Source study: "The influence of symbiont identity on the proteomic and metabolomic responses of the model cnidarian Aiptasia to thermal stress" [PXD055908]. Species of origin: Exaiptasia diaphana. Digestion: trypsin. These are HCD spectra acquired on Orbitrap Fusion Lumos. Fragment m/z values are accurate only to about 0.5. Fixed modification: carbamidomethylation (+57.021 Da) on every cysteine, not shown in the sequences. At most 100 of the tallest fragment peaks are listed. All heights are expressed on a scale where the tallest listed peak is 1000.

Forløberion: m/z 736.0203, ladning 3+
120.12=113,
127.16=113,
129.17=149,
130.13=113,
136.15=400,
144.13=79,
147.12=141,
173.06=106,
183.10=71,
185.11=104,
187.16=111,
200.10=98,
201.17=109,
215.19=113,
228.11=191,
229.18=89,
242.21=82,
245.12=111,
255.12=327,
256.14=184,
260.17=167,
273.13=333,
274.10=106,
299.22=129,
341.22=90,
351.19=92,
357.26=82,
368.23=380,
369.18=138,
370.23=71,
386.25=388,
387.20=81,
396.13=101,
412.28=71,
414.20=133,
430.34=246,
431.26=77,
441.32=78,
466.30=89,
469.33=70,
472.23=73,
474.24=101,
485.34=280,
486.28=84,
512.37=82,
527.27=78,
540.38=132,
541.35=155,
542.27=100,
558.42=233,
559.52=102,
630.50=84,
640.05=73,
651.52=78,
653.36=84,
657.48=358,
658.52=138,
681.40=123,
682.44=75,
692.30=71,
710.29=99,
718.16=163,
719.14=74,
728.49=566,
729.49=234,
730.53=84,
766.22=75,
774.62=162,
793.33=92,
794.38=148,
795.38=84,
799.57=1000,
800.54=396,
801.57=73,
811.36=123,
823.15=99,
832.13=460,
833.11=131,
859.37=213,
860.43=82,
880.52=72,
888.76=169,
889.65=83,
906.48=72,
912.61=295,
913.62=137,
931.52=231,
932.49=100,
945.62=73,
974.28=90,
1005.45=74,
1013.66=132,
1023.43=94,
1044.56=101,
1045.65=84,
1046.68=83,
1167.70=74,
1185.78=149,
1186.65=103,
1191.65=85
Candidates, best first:
* DGSGNIDLNEFLHLMTSSQK [0.99]
Modified residues: none
Elemental formula: C93H148N26O34S
Monoisotopic mass: 2205.0372 Da
Share of listed intensity explained: 19%
Cleavages seen: 13 of 19
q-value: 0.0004
Measured neutral mass: 2205.039 Da
Order taken from the database: D1-G2, N9-E10, M15-Q19
Peak labels: 120.12 = imm. F, 147.12 = y1, 173.06 = b2, 260.17 = b3, 414.20 = b5-NH3, 527.27 = b6-NH3, 681.40 = y6, 718.16 = y12++, 774.62 = y13++, 794.38 = y7, 795.38 = y7 isotope, 832.13 = y14++, 888.76 = y15++, 931.52 = y8, 932.49 = y8 isotope, 945.62 = y16++, 974.28 = y17++, 1044.56 = y9, 1045.65 = y9 isotope, 1191.65 = y10